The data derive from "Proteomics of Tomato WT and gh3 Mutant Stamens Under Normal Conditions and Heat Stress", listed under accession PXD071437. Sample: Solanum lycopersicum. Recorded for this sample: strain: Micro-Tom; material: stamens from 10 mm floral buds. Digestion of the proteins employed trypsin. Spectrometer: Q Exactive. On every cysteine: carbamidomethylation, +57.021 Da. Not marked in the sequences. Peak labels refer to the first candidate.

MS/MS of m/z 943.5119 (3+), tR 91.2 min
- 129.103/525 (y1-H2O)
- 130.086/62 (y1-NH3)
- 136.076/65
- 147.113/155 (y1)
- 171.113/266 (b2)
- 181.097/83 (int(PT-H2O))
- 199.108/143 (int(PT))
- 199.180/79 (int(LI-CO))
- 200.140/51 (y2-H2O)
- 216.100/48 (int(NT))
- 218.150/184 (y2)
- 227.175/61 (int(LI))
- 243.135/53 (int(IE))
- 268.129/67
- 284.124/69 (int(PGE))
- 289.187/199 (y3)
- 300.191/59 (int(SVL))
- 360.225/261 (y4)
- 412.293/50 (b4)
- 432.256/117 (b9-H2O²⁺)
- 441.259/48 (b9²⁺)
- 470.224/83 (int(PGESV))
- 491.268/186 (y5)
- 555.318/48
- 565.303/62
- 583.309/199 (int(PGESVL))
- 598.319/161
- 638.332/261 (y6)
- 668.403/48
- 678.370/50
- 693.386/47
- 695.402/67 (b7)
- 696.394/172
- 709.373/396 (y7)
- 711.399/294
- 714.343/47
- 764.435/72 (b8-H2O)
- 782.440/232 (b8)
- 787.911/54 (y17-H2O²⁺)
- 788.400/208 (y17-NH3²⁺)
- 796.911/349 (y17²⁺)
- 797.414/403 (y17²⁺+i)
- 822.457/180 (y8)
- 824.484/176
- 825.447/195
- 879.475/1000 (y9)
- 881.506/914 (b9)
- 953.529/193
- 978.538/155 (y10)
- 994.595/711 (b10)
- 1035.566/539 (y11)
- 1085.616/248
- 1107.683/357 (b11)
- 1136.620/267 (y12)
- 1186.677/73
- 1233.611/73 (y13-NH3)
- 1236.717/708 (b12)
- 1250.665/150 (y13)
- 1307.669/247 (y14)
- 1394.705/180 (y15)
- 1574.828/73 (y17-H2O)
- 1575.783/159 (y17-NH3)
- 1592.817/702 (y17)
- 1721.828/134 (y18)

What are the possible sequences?
1. GLIKPGESVLIEPTSGNTGVGLAFMAAAK [very strong]

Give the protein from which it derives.
Cysteine synthase (LOC101244415, A0A3Q7I6B9), residues 64 to 92.

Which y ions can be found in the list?
y1, y2, y3, y4, y5, y6, y7, y8, y9, y10, y11, y12, y13, y14, y15, y17 and y18.

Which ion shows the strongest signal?
The signal at m/z 879.475 is annotated y9: the last 9 residues (GLAFMAAAK), charge 1+.

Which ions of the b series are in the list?
b2, b4, b7, b8, b9, b10, b11 and b12.